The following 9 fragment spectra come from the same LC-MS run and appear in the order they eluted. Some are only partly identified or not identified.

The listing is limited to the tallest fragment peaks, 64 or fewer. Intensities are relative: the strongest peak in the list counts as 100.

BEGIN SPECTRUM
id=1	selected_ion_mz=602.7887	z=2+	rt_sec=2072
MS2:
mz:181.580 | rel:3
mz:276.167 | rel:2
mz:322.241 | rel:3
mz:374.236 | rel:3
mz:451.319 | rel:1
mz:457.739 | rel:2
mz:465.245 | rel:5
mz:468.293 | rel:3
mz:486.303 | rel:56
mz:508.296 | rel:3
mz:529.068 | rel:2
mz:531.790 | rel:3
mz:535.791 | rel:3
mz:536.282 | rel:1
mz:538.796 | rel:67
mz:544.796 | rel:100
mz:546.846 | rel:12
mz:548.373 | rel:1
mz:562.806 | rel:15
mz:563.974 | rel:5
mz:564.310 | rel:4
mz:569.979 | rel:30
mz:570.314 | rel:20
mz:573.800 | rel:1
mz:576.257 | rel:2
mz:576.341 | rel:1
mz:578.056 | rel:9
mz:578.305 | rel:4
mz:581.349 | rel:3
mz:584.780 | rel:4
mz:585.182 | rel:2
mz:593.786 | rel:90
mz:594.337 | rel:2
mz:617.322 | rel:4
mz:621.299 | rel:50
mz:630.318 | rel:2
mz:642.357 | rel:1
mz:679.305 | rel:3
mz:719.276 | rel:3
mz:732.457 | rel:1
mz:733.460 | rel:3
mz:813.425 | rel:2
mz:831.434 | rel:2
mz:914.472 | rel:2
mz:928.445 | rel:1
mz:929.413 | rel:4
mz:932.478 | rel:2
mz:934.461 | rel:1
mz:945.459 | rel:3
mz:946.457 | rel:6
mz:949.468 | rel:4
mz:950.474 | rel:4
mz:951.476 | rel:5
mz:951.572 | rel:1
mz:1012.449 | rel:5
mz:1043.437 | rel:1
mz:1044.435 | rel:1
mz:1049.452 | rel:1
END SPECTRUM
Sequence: (+304.21)-C(+57.02)SS(+79.97)PLTR [high, 90%]; alternatively (+304.21)-C(+57.02)S(+79.97)SPLTR [very low, 5%]
Measured neutral mass: 1203.563 Da
Explained peaks under the best match: y2 = 276.167 | b1 = 465.245 | y4-H2O = 468.293 | y4 = 486.303 | precursor-H2O++ = 593.786 | b3-H3PO4 = 621.299 | y6-H3PO4 = 642.357 | b3 = 719.276 | b5-H3PO4 = 831.434 | b5 = 929.413 | b6-H3PO4 = 932.478 | b6-H2O = 1012.449

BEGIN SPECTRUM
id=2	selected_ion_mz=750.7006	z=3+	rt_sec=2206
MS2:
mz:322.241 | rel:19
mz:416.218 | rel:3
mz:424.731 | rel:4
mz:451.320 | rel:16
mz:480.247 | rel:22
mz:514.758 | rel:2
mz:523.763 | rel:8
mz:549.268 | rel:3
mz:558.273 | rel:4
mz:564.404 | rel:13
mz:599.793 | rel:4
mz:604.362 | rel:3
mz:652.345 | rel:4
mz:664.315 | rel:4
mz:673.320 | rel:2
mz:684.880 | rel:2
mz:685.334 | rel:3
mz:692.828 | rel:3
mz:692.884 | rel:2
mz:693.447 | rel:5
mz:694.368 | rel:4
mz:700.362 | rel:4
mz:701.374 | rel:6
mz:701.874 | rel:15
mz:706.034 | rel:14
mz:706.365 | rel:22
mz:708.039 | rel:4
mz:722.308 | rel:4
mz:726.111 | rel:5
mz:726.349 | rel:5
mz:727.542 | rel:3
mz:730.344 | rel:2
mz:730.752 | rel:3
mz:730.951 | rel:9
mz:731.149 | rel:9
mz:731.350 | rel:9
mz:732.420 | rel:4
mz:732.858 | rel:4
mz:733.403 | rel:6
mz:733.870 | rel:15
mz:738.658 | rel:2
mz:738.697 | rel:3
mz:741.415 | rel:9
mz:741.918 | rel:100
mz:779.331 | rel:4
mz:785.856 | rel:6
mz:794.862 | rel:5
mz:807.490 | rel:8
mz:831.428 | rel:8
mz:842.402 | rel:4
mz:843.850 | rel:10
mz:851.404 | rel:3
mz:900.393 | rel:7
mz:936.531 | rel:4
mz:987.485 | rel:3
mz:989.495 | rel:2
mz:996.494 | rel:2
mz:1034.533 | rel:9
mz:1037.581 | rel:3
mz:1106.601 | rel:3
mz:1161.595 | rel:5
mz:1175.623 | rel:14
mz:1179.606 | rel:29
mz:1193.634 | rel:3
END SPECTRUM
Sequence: (+304.21)-STNSHQSS(+79.97)TENELK(+304.21) [moderate, 65%]; alternatively (+304.21)-STNSHQS(+79.97)STENELK(+304.21) [very low, 30%]
Measured neutral mass: 2249.080 Da
Explained peaks under the best match: b5++ = 416.218 | y1 = 451.320 | b6++ = 480.247 | b7-H2O++ = 514.758 | b7++ = 523.763 | b8-H3PO4++ = 558.273 | y2 = 564.404 | b10-H3PO4++ = 673.320 | y3 = 693.447 | b4 = 694.368 | b10++ = 722.308 | b11-H3PO4++ = 730.344 | b11++ = 779.331 | b12-H3PO4++ = 794.862 | y4 = 807.490 | b5 = 831.428 | b12++ = 843.850 | b13-H3PO4++ = 851.404 | b13++ = 900.393 | y5 = 936.531 | y6 = 1037.581 | y7-H3PO4 = 1106.601 | y8-H3PO4 = 1193.634

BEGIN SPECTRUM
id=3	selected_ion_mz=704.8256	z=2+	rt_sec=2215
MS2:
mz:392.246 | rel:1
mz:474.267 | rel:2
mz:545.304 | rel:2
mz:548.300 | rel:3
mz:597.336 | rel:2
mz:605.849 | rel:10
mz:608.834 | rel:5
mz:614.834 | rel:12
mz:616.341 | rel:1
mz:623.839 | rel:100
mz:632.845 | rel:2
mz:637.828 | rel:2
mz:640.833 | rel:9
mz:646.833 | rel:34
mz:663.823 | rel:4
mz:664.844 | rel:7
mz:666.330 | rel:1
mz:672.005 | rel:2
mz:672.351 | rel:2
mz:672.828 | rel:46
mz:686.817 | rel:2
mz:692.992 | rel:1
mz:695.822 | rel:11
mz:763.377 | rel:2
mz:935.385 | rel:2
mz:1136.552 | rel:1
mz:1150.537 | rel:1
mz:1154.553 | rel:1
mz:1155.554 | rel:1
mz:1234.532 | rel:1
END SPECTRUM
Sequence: (+304.21)-SSS(+79.97)M(+15.99)AAGLER [low, 50%]; alternatively (+304.21)-SS(+79.97)SM(+15.99)AAGLER [low, 40%]
Measured neutral mass: 1407.637 Da
Explained peaks under the best match: b1 = 392.246 | y4 = 474.267 | y5 = 545.304 | b3-H3PO4 = 548.300 | y6 = 616.341 | precursor-CH4SO++ = 672.828 | precursor-H2O++ = 695.822 | y7 = 763.377 | b6 = 935.385 | b9-H3PO4 = 1136.552 | b9 = 1234.532

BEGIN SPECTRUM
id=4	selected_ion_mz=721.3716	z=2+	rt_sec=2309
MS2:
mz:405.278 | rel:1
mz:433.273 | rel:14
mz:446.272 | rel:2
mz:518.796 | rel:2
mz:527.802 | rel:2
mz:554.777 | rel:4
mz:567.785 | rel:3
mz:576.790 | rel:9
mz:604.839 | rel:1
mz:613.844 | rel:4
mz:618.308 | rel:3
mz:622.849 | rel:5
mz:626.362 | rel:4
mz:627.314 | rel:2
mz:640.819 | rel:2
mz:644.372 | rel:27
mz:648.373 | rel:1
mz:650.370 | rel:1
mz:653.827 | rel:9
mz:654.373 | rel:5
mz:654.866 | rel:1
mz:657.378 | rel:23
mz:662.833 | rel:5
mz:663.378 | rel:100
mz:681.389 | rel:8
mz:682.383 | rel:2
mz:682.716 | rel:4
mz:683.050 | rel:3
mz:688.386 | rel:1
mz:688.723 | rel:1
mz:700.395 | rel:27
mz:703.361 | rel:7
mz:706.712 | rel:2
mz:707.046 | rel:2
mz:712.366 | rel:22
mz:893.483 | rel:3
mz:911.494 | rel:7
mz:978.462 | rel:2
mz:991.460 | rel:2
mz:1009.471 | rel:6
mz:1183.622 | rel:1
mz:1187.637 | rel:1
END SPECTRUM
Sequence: (+304.21)-QPST(+79.97)PTRTAV [high, 85%]; alternatively (+304.21)-QPS(+79.97)TPTRTAV [very low, 10%]
Measured neutral mass: 1440.729 Da
Explained peaks under the best match: a1 = 405.278 | b1 = 433.273 | y4 = 446.272 | b7-H3PO4++ = 527.802 | b7-H2O++ = 567.785 | b7++ = 576.790 | b9-H3PO4++ = 613.844 | b8-H2O++ = 618.308 | y6-H2O = 626.362 | b8++ = 627.314 | y6 = 644.372 | b9-H2O++ = 653.827 | b9++ = 662.833 | b4-H3PO4 = 700.395 | precursor-H2O++ = 712.366 | y9-H3PO4 = 911.494 | b6-H2O = 978.462 | y9-H2O = 991.460 | y9 = 1009.471

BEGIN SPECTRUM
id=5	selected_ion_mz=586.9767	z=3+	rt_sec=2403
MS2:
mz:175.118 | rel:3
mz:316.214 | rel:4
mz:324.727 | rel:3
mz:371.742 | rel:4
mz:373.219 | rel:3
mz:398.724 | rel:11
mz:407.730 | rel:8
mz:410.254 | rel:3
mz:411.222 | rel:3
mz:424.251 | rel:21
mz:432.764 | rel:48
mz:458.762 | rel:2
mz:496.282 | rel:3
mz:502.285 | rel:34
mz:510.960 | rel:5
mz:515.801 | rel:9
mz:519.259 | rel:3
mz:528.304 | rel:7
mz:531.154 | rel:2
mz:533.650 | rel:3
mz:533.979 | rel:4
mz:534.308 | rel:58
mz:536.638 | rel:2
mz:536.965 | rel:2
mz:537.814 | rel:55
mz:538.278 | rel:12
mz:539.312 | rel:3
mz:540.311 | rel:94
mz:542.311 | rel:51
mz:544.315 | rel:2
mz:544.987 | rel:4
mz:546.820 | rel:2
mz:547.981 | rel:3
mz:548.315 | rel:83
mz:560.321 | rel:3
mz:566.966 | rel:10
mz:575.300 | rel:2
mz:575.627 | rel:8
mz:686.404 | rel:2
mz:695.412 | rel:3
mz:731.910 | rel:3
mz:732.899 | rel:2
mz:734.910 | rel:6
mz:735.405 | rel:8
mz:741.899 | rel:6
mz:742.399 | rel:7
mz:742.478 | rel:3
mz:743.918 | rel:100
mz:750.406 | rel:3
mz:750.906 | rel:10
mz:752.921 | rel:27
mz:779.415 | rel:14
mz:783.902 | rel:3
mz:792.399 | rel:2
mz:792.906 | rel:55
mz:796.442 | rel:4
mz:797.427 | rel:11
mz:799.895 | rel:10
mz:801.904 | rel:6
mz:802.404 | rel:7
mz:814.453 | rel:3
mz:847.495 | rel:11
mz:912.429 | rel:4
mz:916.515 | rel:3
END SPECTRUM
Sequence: (+304.21)-LGRSES(+79.97)LRVSDR [moderate, 75%]; alternatively (+304.21)-LGRSESLRVS(+79.97)DR [very low, 10%]
Measured neutral mass: 1757.908 Da
Explained peaks under the best match: y1 = 175.118 | b3++ = 316.214 | y6++ = 373.219 | y7-H3PO4++ = 407.730 | b5++ = 424.251 | b6-H3PO4++ = 458.762 | b10-H3PO4++ = 686.404 | b11-H3PO4++ = 743.918 | b11-H2O++ = 783.902 | b11++ = 792.906 | y7-H3PO4 = 814.453 | b5 = 847.495 | y7 = 912.429 | b6-H3PO4 = 916.515

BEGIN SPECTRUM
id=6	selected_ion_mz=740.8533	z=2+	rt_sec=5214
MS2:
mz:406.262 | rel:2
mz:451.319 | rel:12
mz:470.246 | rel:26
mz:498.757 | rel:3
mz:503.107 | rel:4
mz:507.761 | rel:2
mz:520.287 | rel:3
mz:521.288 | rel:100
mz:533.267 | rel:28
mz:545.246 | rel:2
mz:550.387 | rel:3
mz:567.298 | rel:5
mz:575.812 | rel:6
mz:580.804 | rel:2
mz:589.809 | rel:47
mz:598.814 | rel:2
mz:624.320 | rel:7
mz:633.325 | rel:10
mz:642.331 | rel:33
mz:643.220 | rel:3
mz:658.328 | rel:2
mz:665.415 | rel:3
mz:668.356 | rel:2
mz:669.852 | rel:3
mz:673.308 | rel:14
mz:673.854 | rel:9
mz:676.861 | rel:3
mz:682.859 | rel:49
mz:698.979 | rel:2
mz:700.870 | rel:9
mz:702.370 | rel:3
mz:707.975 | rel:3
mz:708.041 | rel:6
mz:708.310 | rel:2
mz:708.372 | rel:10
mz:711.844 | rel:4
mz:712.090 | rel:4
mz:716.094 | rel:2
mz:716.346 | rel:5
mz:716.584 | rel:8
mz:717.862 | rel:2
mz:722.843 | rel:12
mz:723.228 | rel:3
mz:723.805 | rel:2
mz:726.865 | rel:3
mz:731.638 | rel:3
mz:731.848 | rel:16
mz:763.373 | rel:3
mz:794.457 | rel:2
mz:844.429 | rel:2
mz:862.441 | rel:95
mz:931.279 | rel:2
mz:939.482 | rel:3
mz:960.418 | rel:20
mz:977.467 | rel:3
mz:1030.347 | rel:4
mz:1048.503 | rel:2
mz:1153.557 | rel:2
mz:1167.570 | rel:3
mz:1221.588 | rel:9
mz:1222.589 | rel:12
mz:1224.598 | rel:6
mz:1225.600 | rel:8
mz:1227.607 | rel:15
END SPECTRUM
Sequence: (+304.21)-TDFRDGS(+79.97)ISV [high, 95%]
Measured neutral mass: 1479.692 Da
Explained peaks: b1 = 406.262 | b5++ = 470.246 | b6++ = 498.757 | b2 = 521.288 | b7-H3PO4++ = 533.267 | b8-H3PO4++ = 589.809 | b9-H3PO4++ = 633.325 | b3 = 668.356 | b9-H2O++ = 673.308 | precursor-H2O++ = 731.848 | y8-H3PO4 = 862.441 | b5 = 939.482 | y8 = 960.418 | y9-H3PO4 = 977.467

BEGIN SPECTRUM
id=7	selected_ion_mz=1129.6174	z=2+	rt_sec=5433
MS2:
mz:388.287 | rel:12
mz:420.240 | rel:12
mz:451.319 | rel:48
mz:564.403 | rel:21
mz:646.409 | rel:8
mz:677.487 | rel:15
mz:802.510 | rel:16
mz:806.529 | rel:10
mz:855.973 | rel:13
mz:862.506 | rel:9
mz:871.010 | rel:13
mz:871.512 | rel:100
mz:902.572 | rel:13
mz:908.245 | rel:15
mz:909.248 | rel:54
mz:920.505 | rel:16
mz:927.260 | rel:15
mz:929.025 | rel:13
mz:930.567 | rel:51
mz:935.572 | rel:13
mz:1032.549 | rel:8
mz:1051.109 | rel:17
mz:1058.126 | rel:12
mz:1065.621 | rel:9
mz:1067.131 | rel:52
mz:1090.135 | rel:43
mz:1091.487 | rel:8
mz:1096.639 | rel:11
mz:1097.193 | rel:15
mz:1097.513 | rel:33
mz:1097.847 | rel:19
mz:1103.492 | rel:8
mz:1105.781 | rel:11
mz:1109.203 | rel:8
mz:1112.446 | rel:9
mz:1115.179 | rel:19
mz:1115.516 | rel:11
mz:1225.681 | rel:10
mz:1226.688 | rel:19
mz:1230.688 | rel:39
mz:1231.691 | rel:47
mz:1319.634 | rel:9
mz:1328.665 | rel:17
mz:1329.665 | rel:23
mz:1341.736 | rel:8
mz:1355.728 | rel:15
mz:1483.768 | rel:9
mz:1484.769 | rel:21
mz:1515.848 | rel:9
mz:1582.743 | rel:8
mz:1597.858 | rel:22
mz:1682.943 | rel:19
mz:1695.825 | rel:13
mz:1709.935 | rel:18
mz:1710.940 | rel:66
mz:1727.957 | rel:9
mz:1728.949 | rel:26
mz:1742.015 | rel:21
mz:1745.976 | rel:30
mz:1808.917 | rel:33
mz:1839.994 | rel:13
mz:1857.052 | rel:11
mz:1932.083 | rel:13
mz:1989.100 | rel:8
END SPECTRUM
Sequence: (+304.21)-DIIRQPS(+79.97)EEEIIK(+304.21) [very high, 99%]
Measured neutral mass: 2257.220 Da
Explained peaks: b1 = 420.240 | y1 = 451.319 | y2 = 564.403 | b3 = 646.409 | y3 = 677.487 | b4 = 802.510 | y4 = 806.529 | y12-H3PO4++ = 871.010 | a5 = 902.572 | b5 = 930.567 | y5 = 935.572 | b7-H3PO4 = 1096.639 | b8-H3PO4 = 1225.681 | y8-H3PO4 = 1230.688 | y8-H3PO4 M+1 = 1231.691 | y8 = 1328.665 | y8 M+1 = 1329.665 | b10-H3PO4 = 1483.768 | b12-H3PO4 = 1709.935

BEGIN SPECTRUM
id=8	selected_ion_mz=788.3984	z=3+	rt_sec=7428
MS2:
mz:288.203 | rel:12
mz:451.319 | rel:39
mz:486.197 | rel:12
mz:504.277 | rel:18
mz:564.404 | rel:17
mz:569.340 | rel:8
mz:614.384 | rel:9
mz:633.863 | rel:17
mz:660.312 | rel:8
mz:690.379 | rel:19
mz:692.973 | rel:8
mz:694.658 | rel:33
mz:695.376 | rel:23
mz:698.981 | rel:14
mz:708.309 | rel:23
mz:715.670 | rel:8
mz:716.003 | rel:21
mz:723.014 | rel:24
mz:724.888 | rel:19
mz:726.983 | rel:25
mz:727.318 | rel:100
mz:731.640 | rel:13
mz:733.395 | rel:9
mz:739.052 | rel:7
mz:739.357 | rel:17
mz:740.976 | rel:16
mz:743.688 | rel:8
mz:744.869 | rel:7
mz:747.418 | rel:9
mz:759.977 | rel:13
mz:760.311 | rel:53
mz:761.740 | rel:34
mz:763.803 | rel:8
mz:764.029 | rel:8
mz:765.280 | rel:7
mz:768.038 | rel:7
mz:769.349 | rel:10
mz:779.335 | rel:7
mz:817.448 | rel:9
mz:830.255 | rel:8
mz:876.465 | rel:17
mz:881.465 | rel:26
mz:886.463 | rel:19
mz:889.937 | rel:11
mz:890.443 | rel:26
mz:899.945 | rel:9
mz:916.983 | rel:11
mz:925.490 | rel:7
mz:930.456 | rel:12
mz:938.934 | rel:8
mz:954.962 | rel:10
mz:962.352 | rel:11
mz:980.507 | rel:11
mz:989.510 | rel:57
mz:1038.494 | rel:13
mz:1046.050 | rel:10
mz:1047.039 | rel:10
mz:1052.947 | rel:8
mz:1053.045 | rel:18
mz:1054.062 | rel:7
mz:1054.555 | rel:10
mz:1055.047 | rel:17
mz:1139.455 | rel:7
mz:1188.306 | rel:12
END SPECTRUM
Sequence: (+304.21)-EIAEELFSRS(+79.97)LAESELR [high, 90%]
Measured neutral mass: 2362.173 Da
Explained peaks: y2 = 288.203 | y4 = 504.277 | b9++ = 690.379 | y12-H3PO4++ = 695.376 | b10-H3PO4++ = 724.888 | b4 = 747.418 | y7 = 817.448 | b5 = 876.465 | b13-H3PO4++ = 881.465 | y8-H3PO4 = 886.463 | b13++ = 930.456 | b15-H3PO4++ = 989.510 | b15++ = 1038.494 | b16-H3PO4++ = 1046.050

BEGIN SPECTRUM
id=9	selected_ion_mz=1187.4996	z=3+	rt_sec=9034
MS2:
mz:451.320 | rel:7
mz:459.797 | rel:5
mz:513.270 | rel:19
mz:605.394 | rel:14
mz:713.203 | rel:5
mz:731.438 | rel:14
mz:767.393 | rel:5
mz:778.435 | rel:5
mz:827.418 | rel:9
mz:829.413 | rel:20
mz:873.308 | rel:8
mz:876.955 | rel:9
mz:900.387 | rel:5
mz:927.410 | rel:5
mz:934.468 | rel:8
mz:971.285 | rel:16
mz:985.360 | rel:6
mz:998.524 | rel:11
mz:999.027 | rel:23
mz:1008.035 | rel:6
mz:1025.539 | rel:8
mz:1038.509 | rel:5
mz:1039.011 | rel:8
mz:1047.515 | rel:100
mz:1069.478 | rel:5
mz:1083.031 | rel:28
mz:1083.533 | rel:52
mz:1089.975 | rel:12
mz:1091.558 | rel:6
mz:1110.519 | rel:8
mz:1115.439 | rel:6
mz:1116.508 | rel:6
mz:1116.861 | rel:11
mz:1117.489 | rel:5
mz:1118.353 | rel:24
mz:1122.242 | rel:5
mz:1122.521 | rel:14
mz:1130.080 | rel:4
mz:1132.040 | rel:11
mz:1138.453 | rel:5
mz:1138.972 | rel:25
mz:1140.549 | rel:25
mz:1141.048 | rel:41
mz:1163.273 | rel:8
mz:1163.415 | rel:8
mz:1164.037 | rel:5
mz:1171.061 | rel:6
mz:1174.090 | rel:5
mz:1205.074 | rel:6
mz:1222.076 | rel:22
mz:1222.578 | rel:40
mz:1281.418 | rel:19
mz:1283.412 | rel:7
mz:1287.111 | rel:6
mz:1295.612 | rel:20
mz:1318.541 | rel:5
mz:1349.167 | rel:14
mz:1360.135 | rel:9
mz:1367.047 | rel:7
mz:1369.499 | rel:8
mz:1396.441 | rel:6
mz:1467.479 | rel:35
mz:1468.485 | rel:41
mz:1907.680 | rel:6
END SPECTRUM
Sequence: (+42.01)-ASES(+79.97)DTEEFYDAPEDVHLGTGYPVGS(+79.97)PGK(+304.21) [low, 50%]; alternatively (+42.01)-AS(+79.97)ESDTEEFYDAPEDVHLGTGYPVGS(+79.97)PGK(+304.21) [very low, 35%]; alternatively (+42.01)-ASESDT(+79.97)EEFYDAPEDVHLGTGYPVGS(+79.97)PGK(+304.21) [very low, 10%]
Measured neutral mass: 3559.477 Da
Explained peaks under the best match: y1 = 451.320 | y7++ = 513.270 | y3 = 605.394 | b6 = 713.203 | y5-H3PO4 = 731.438 | y13-H3PO4++ = 778.435 | y13++ = 827.418 | y5 = 829.413 | b8-H3PO4 = 873.308 | y14++ = 876.955 | y15++ = 934.468 | b8 = 971.285 | y17-H3PO4++ = 998.524 | y17-H3PO4++ M+1 = 999.027 | y7 = 1025.539 | y17-H2O++ = 1038.509 | y17-NH3++ = 1039.011 | y17++ = 1047.515 | y18++ = 1083.031 | y18++ M+1 = 1083.533 | y19-H3PO4++ = 1091.558 | b9 = 1118.353 | y19-NH3++ = 1132.040 | y19++ = 1140.549 | y19++ M+1 = 1141.048 | y20++ = 1222.076 | y20++ M+1 = 1222.578 | b10 = 1281.418 | y21-NH3++ = 1287.111 | y21++ = 1295.612 | y22++ = 1360.135 | b12-H3PO4 = 1369.499 | b11 = 1396.441 | b12 = 1467.479 | b12 M+1 = 1468.485 | b16 = 1907.680

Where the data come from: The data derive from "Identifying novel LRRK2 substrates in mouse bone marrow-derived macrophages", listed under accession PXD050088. The specimen is from Mus musculus. Conditions of this sample: material: bone marrow-derived macrophages. Enzyme used for proteolysis: trypsin. Peptides were fragmented with CID and the spectra were recorded on Orbitrap Eclipse.